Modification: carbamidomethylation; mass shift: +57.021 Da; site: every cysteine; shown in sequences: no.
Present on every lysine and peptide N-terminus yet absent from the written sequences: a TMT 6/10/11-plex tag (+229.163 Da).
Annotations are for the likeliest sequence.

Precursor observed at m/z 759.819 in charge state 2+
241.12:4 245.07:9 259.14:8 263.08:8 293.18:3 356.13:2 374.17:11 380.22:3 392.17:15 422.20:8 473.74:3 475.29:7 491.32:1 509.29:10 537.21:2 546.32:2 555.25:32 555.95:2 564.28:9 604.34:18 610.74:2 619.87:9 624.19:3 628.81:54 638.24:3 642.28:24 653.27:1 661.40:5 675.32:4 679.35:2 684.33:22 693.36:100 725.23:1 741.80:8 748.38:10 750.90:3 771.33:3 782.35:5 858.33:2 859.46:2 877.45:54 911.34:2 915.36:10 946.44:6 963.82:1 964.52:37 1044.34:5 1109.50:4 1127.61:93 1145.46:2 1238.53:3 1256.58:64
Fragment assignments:
263.08 → y2
392.17 → y3
555.25 → y4
642.28 → y5
771.33 → y6
858.33 → y7
915.36 → y8
1044.34 → y9
1145.46 → y10
475.29 → b3
604.34 → b4
661.40 → b5
748.38 → b6
877.45 → b7
964.52 → b8
1127.61 → b9
1256.58 → b10
245.07 → y2-H2O
537.21 → y4-H2O
624.19 → y5-H2O
946.44 → b8-H2O
1109.50 → b9-H2O
1238.53 → b10-H2O
259.14 → a1
374.17 → b2 or y3-H2O
750.90 → prec-H2O^2
Suggested sequence: GSTEGSESYEED (confidence 99%)
PTMs: only the fixed ones | Elemental formula: C58[13C]4H92N13[15N]O30 | Protein: DNA replication licensing factor MCM6 (MCM6, Q14566) | Location: 797-808 | Observed mass: 1517.623 Da | Cleavage: one end was not made by the enzyme

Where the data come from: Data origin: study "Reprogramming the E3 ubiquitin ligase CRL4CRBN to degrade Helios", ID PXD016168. The sample under study is from Homo sapiens. Recorded for this sample: run type: fraction series; strain: Jurkat; material: cells; health: T-cell acute lymphoblastic leukemia cell line; time: 4 hours; tmt channels: vehicle (DMSO) x3, ALV1 1 µM, ALV2 1 µM; fraction: 4. Digestion: trypsin. Precursors were fragmented using CID; instrument: Orbitrap Fusion Lumos. Fragment m/z values are accurate only to about 0.5.